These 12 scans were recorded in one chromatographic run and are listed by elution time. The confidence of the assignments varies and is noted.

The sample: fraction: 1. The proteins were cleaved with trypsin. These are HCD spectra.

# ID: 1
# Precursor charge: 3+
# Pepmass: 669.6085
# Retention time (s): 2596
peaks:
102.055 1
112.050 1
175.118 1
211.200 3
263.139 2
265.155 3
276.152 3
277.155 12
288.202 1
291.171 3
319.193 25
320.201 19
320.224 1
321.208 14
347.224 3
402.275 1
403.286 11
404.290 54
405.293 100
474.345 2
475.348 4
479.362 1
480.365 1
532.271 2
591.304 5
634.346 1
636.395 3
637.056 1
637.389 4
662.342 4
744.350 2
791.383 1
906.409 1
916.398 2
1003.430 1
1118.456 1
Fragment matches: 175.118 [y1 +R] | 288.202 [y2 +L] | 532.271 [y4 +DE] | 591.304 [b3 +(tmtpro)-DNG] | 662.342 [b4 +A] | 791.383 [b5 +E] | 906.409 [b6 +D] | 744.350 [y6-98] | 916.398 [y8-98] | 1003.430 [y9-98] | 1118.456 [y10-98] | 634.346 [a4] | 102.055 [imm E]
Likeliest peptide: (tmtpro)-DNGAEDSGDT(ph)EDELR [75%] / (tmtpro)-DNGAEDS(ph)GDTEDELR [15%] / another sequence or form [10%]
Positional isomers that this scan does not fully resolve.
Neutral mass: 2005.804 Da

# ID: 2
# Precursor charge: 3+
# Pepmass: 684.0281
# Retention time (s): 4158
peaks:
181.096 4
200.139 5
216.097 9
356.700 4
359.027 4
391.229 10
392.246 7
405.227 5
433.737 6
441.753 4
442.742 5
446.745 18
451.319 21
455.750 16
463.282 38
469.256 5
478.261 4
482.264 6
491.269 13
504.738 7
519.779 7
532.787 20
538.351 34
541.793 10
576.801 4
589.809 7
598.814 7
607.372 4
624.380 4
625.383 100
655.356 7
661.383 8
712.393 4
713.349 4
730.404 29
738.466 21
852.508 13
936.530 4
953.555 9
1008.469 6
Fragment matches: 451.319 [y1 +K(tmtpro)] | 538.351 [y2 +S] | 625.383 [y3 +S] | 738.466 [y4 +I] | 852.508 [y5 +N] | 953.555 [y6 +T] | 392.246 [b1 +(tmtpro)-S] | 463.282 [b2 +A] | 661.383 [b4 +PT] | 607.372 [y3-18] | 936.530 [y6-17] | 730.404 [b5-98] | 1008.469 [b7-18] | 216.097 [int TN]
Likeliest peptide: (tmtpro)-SAPTS(ph)PTATNISSK(tmtpro) [98%]
Error: -0.8 ppm | Cleavages seen: 9 of 13 | Neutral mass: 2049.062 Da

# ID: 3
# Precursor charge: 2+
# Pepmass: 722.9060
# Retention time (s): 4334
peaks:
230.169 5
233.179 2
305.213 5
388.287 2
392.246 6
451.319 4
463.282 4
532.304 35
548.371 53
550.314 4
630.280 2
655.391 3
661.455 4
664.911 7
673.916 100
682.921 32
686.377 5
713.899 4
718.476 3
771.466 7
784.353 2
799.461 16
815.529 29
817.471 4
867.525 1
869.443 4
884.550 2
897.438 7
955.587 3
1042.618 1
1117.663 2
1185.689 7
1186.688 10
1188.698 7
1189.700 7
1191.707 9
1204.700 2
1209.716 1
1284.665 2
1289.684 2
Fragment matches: none
Likeliest peptide: unidentified
Neutral mass: 1443.797 Da

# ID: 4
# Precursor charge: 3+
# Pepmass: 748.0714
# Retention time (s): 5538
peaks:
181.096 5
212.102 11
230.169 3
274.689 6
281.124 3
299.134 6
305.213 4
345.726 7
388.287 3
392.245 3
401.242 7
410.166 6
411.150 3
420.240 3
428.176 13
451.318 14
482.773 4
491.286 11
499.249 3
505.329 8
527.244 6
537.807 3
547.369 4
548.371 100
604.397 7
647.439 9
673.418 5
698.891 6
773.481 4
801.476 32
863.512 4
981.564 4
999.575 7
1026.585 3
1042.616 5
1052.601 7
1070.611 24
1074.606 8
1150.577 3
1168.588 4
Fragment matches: 451.318 [y1 +K(tmtpro)] | 548.371 [y2 +P] | 274.689 [y2^2+] | 647.439 [y3 +V] | 863.512 [y5 +SE] | 1074.606 [y7 +PN] | 537.807 [y7^2+] | 392.245 [b1 +(tmtpro)-S] | 505.329 [b2 +L] | 604.397 [b3 +V] | 1168.588 [b8] | 673.418 [b4-98] | 801.476 [b5-98] | 999.575 [b7-98] | 1070.611 [b8-98] | 1150.577 [b8-18] | 212.102 [int PN] | 281.124 [int PNS-18] | 299.134 [int PNS] | 428.176 [int PNSE] | 527.244 [int PNSEV] | 305.213 [tag ion]
Likeliest peptide: (tmtpro)-SLVS(ph)QPTAPNSEVPK(tmtpro) [98%]
Error: +0.9 ppm | Cleavages seen: 8 of 14 | Neutral mass: 2241.192 Da

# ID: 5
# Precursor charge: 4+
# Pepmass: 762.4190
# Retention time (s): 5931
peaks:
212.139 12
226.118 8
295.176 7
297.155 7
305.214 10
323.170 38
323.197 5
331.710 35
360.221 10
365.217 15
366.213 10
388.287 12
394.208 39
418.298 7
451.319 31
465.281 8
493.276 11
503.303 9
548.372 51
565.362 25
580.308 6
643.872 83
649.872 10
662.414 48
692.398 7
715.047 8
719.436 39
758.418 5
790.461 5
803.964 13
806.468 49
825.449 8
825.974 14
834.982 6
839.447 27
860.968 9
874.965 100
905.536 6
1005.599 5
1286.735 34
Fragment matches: 451.319 [y1 +K(tmtpro)] | 565.362 [y2 +N] | 662.414 [y3 +P] | 331.710 [y3^2+] | 719.436 [y4 +G] | 360.221 [y4^2+] | 806.468 [y5 +S] | 905.536 [y6 +V] | 649.872 [y10^2+] | 418.298 [b1 +(tmtpro)-L] | 1005.599 [b7] | 503.303 [b7^2+] | 839.447 [b13^2+] | 874.965 [b14^2+ +A] | 323.197 [y3-17^2+] | 1286.735 [b10-98] | 643.872 [b10-98^2+] | 692.398 [b11-98^2+] | 790.461 [b13-98^2+] | 825.974 [b14-98^2+] | 548.372 [a3] | 226.118 [int PQ] | 297.155 [int PQA] | 323.170 [int PPQ] | 365.217 [int PPVA] | 394.208 [int APPQ] | 493.276 [int PPQAV] | 580.308 [int PPQAVS] | 305.214 [tag ion]
Likeliest peptide: (tmtpro)-LSAVSSRPTT(ph)PPVAPPQAVSGPNK(tmtpro) [65%] / (tmtpro)-LSAVSSRPT(ph)TPPVAPPQAVSGPNK(tmtpro) [25%]
Positional isomers that this scan does not fully resolve.
Neutral mass: 3045.647 Da

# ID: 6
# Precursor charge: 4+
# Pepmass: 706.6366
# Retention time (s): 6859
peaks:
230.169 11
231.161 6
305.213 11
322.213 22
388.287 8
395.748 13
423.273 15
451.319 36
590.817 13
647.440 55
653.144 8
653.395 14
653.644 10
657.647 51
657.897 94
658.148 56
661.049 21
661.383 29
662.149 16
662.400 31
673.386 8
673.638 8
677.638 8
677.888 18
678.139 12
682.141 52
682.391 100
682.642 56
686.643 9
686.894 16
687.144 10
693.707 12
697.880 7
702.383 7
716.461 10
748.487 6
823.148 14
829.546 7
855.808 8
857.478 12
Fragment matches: 451.319 [y1 +K(tmtpro)] | 647.440 [y3 +PV] | 231.161 [b1^2+ +(tmtpro)-R] | 716.461 [y4-98] | 829.546 [y5-98] | 322.213 [b3-98^2+] | 395.748 [b4-98^2+] | 590.817 [b8-98^2+] | 682.141 [prec-98^4+] | 702.383 [prec-17^4+] | 305.213 [tag ion] | 682.391 [prec-98^4+ isotope] | 682.642 [prec-98^4+ 2nd isotope]
Likeliest peptide: (tmtpro)-RIS(ph)FSTSDVSK(tmtpro)LS(ph)PVK(tmtpro) [85%] / another sequence or form [15%]
Error: +0.2 ppm | Cleavages seen: 3 of 15 | Neutral mass: 2822.517 Da

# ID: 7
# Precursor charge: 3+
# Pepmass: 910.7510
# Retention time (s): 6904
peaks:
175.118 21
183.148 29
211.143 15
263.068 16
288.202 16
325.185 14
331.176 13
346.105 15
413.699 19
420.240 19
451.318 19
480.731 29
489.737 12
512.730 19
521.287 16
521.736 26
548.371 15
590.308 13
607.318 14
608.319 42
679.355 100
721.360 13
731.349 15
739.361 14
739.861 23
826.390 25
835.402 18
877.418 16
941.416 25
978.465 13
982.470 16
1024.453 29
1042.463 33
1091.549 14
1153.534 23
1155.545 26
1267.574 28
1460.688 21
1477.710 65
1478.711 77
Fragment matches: 175.118 [y1 +R] | 288.202 [y2 +L] | 420.240 [b1 +(tmtpro)-D] | 521.287 [b2 +T] | 608.319 [b3 +S] | 679.355 [b4 +A] | 826.390 [b5 +M(ox)] | 941.416 [b6 +D] | 1042.463 [b7 +T] | 1155.545 [b8 +L] | 607.318 [y5-98] | 721.360 [y6-98] | 835.402 [y7-98] | 982.470 [y8-98] | 1153.534 [y10-98] | 1267.574 [y11-98] | 1477.710 [y13-98] | 739.361 [y13-98^2+] | 590.308 [b3-18] | 877.418 [b6-64] | 978.465 [b7-64] | 1024.453 [b7-18] | 1091.549 [b8-64] | 183.148 [int LP-28] | 211.143 [int LP] | 263.068 [int M(ox)D] | 325.185 [int PLN] | 739.861 [y13-98^2+ isotope] | 1478.711 [y13-98 isotope]
Likeliest peptide: (tmtpro)-DTSAM(ox)DTLPLNGNFNNSYS(ph)LR [60%] / (tmtpro)-DTSAM(ox)DTLPLNGNFNNS(ph)YSLR [35%]
Positional isomers that this scan does not fully resolve.
Neutral mass: 2729.231 Da

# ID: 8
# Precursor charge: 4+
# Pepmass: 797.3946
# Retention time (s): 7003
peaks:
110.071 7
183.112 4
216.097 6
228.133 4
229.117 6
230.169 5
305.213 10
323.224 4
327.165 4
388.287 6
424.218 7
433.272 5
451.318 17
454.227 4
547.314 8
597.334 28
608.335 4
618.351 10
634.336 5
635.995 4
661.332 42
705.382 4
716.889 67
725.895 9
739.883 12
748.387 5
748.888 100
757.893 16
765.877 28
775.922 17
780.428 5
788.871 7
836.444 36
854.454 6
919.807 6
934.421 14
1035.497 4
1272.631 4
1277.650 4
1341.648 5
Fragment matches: 433.272 [b1 +(tmtpro)-Q] | 547.314 [b3 +GG] | 618.351 [b4 +A] | 705.382 [b5 +S] | 1035.497 [b8 +QSD] | 228.133 [y2-18] | 229.117 [y2-17] | 725.895 [b9-17^2+] | 775.922 [b10-98^2+] | 110.071 [imm H] | 305.213 [tag ion]
Likeliest peptide: (tmtpro)-QGGASQSDK(tmtpro)T(ph)PEELFHPLGADSQV [80%] / another sequence or form [20%]
Neutral mass: 3185.549 Da

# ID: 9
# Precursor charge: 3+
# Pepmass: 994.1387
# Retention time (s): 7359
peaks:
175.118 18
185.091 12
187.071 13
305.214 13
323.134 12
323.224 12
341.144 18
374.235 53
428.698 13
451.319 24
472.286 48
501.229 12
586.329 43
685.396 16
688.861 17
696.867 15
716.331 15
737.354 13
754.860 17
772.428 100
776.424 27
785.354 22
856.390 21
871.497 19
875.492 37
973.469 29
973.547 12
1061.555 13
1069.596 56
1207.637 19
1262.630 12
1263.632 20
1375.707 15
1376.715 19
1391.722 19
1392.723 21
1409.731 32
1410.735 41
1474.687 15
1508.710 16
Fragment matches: 175.118 [y1 +R] | 472.286 [y4 +PVT] | 586.329 [y5 +N] | 685.396 [y6 +V] | 772.428 [y7 +S] | 871.497 [y8 +V] | 1069.596 [y10 +PT] | 716.331 [b3 +(tmtpro)-S(ph)PF] | 973.469 [b6 +SAV] | 1409.731 [y14-98] | 785.354 [b4-18] | 776.424 [b5-98] | 856.390 [b5-18] | 875.492 [b6-98] | 1061.555 [b8-98] | 1262.630 [b10-98] | 1375.707 [b11-98] | 185.091 [int PS] | 187.071 [int GE] | 305.214 [tag ion] | 1376.715 [b11-98 isotope] | 1410.735 [y14-98 isotope]
Likeliest peptide: (tmtpro)-S(ph)PFSAVGESNLPSSS(ph)PTVSVNPVTR [75%] / (tmtpro)-S(ph)PFSAVGESNLPSS(ph)SPTVSVNPVTR [10%] / (tmtpro)-S(ph)PFSAVGESNLPS(ph)SSPTVSVNPVTR [10%]
Positional isomers that this scan does not fully resolve.
Neutral mass: 2979.394 Da

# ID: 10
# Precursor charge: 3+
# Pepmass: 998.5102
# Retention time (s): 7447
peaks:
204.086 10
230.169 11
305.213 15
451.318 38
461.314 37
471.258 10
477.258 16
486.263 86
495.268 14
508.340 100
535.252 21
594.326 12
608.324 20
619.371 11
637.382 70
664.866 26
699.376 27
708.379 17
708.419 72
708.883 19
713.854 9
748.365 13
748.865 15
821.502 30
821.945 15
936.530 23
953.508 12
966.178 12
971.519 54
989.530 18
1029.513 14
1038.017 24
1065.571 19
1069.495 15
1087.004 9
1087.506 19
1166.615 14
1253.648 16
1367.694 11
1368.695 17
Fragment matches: 451.318 [y1 +K(tmtpro)] | 508.340 [y2 +G] | 637.382 [y3 +E] | 708.419 [y4 +A] | 821.502 [y5 +L] | 936.530 [y6 +D] | 1065.571 [y7 +E] | 1166.615 [y8 +T] | 1253.648 [y9 +S] | 1367.694 [y10 +N] | 461.314 [b1 +(tmtpro)-R] | 1069.495 [b7] | 535.252 [b7^2+] | 713.854 [b10^2+ +PFL] | 1087.004 [b17^2+] | 619.371 [y3-18] | 971.519 [b7-98] | 486.263 [b7-98^2+] | 608.324 [b9-98^2+] | 664.866 [b10-98^2+] | 708.379 [b11-98^2+] | 748.365 [b11-18^2+] | 821.945 [b13-98^2+] | 1038.017 [b17-98^2+] | 305.213 [tag ion] | 708.883 [b11-98^2+ isotope] | 748.865 [b11-18^2+ isotope] | 1087.506 [b17^2+ isotope] | 1368.695 [y10 isotope]
Likeliest peptide: (tmtpro)-RPAAS(ph)SDPFLSLNSTEDLAEGK(tmtpro) [60%] / (tmtpro)-RPAASS(ph)DPFLSLNSTEDLAEGK(tmtpro) [40%]
Positional isomers that this scan does not fully resolve.
Neutral mass: 2992.509 Da

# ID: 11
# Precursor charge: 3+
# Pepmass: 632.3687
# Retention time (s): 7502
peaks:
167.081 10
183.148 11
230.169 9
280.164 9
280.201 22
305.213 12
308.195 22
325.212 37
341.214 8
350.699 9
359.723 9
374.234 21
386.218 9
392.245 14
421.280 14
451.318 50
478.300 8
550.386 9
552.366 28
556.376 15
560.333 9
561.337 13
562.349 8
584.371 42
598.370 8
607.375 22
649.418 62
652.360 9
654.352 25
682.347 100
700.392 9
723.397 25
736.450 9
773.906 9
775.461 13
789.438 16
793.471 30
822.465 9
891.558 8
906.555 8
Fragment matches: 451.318 [y1 +K(tmtpro)] | 552.366 [y2 +T] | 649.418 [y3 +P] | 325.212 [y3^2+] | 736.450 [y4 +S] | 793.471 [y5 +G] | 906.555 [y6 +L] | 607.375 [y9^2+ +PPI] | 682.347 [b3 +(tmtpro)-S(ph)PL] | 359.723 [y4-18^2+] | 775.461 [y5-18] | 598.370 [y9-18^2+] | 584.371 [b3-98] | 891.558 [b6-98] | 654.352 [a3] | 308.195 [int PLP] | 421.280 [int LPPI] | 478.300 [int PPILG] | 305.213 [tag ion]
Likeliest peptide: (tmtpro)-S(ph)PLPPILGSPTK(tmtpro) [90%]
Error: +0.9 ppm | Cleavages seen: 7 of 11 | Neutral mass: 1894.084 Da

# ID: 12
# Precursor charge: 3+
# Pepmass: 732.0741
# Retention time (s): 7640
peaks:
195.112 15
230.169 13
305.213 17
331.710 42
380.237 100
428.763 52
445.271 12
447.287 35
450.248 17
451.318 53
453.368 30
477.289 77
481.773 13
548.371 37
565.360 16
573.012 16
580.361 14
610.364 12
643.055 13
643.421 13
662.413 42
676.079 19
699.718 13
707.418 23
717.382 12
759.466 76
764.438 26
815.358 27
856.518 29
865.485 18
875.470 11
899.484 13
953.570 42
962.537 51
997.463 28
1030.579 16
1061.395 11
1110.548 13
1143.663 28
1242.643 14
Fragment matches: 451.318 [y1 +K(tmtpro)] | 565.360 [y3 +GG] | 662.413 [y4 +P] | 331.710 [y4^2+] | 759.466 [y5 +P] | 380.237 [y5^2+] | 856.518 [y6 +P] | 428.763 [y6^2+] | 953.570 [y7 +P] | 477.289 [y7^2+] | 815.358 [b6] | 445.271 [b2-98] | 717.382 [b6-98] | 997.463 [b8-18] | 1030.579 [b9-98] | 1110.548 [b9-18] | 1143.663 [b10-98] | 195.112 [int PP] | 305.213 [tag ion]
Likeliest peptide: (tmtpro)-AS(ph)GTGGLSLLPPPPGGK(tmtpro) [50%] / (tmtpro)-ASGT(ph)GGLSLLPPPPGGK(tmtpro) [45%]
Positional isomers that this scan does not fully resolve.
Neutral mass: 2193.200 Da